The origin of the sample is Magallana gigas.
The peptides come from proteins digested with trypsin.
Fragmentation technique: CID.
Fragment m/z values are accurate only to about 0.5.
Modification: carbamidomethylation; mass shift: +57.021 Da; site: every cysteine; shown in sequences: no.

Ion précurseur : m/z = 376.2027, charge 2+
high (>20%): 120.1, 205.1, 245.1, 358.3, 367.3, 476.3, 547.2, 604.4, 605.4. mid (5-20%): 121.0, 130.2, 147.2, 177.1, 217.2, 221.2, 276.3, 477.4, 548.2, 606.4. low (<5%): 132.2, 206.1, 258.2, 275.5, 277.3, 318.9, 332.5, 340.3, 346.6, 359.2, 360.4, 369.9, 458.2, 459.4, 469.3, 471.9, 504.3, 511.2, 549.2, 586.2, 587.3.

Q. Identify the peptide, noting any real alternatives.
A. FGATVEK
Match confidence: confident
Could also be: -

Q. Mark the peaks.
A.
- 130.2: y_1-NH3
- 147.2: y_1
- 177.1: a_2
- 205.1: b_2
- 276.3: y_2 or b_3
- 358.3: y_3-NH3
- 367.3: p-H2O(2+)
- 476.3: y_4 or b_5
- 547.2: y_5
- 548.2: y_5 M+1
- 604.4: y_6
- 605.4: b_6
- 606.4: b_6 M+1